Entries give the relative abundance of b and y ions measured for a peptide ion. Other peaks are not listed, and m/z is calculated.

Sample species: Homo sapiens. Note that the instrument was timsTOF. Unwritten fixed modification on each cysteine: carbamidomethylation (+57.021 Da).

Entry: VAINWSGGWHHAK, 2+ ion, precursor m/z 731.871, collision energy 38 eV
284.1969 999 b3
355.2088 774 y3
398.2398 774 b4
492.2677 793 y4
671.3511 313 b6
678.3470 274 y5
792.3900 598 y7
879.4220 401 y8
1065.5013 676 y9
1108.5323 88 b10
1245.5912 637 b11

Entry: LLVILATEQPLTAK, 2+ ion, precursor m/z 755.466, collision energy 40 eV
218.1499 462 y2
227.1754 413 b2
319.1976 482 y3
326.2438 999 b3
432.2816 338 y4
439.3279 951 b4
529.3344 979 y5
552.4119 496 b5
623.4490 372 b6
657.3930 710 y6
724.4968 158 b7
786.4356 696 y7
853.5393 448 b8
887.4833 889 y8
958.5204 551 y9
981.5979 661 b9
1071.6045 282 y10
1184.6885 586 y11
1283.7570 462 y12

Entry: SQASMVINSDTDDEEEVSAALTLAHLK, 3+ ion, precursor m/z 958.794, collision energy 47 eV
216.0979 745 b2
468.2929 203 y4
469.2951 466 y9²⁺
581.3770 500 y5
604.2759 449 b6
717.3600 652 b7
795.5087 262 y7
866.5458 432 y8
937.5829 449 y9
1022.4895 474 y19²⁺
1024.6150 305 y10
1079.5110 999 y20²⁺
1136.0530 483 y21²⁺
1249.5365 186 b12
1252.7260 593 y12